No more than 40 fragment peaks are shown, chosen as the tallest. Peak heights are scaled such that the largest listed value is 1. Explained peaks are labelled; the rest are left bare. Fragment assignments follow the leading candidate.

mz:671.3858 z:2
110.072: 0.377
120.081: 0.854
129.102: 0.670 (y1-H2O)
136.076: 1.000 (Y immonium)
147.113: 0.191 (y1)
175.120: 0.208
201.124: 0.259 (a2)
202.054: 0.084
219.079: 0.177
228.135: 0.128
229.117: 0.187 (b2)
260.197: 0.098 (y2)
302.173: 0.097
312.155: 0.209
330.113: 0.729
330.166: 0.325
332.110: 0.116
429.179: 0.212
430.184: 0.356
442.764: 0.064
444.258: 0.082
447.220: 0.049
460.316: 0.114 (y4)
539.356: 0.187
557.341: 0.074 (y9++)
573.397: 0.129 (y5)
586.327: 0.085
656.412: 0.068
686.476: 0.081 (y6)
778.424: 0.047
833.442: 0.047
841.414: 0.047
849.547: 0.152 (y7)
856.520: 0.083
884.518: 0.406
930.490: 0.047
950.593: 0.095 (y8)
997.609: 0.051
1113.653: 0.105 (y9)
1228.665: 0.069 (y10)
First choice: LDYTYLISILK (99%)
Elemental formula: C65H104N12O18
Precursor error: -1.6 ppm
Explained intensity: 39%
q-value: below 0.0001
From protein: Pentatricopeptide repeat-containing protein 1, mitochondrial (Ptcd1, Q8C2E4)
Taxon: Mus musculus

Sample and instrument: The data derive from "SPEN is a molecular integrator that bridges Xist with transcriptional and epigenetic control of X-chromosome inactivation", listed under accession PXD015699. Sampled organism(s): Mus musculus. Peptides were generated by digestion with trypsin. Setup: Q Exactive HF-X, HCD.